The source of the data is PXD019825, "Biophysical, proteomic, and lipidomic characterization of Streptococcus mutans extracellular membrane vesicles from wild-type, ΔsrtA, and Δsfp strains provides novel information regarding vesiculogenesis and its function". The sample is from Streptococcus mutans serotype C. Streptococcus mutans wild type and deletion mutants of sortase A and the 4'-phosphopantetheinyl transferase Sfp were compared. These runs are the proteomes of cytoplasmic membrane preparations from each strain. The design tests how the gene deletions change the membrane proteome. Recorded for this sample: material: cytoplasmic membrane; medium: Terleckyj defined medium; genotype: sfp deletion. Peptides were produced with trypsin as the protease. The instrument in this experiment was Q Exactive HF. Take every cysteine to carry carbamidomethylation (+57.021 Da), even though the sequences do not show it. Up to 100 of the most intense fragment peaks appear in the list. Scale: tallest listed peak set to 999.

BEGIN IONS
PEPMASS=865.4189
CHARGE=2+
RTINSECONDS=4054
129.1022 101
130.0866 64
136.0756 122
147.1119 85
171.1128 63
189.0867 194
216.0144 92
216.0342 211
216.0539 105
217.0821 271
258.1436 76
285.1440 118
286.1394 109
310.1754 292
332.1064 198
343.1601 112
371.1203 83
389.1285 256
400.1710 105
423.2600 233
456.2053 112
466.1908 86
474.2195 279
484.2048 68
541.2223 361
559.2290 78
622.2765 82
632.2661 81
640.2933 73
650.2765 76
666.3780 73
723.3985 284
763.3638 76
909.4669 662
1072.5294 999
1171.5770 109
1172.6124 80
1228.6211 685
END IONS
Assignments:
m/z 147.1119: y1 +K
m/z 310.1754: y2 +Y
m/z 423.2600: y3 +I
m/z 666.3780: y6 +SGV
m/z 723.3985: y7 +G
m/z 909.4669: y9 +GE
m/z 1072.5294: y10 +Y
m/z 1171.5770: y11 +V
m/z 1228.6211: y12 +G
m/z 217.0821: b2 +SE
m/z 332.1064: b3 +D
m/z 389.1285: b4 +G
m/z 559.2290: b6 +LG
m/z 129.1022: y1-H2O
m/z 130.0866: y1-NH3
m/z 371.1203: b4-H2O
m/z 484.2048: b5-H2O
m/z 541.2223: b6-H2O
m/z 640.2933: b7-H2O
m/z 189.0867: a2
m/z 171.1128: internal GL
m/z 286.1394: internal DGL
m/z 343.1601: internal DGLG
m/z 136.0756: Y immonium
Possible sequences:
1. SEDGLGVYGEGSGVIYK, probability 99%
Modified residues: none
Calculated mass: 1728.8206 Da
Share of listed intensity explained: 78%
Cleavages seen: 12 of 16
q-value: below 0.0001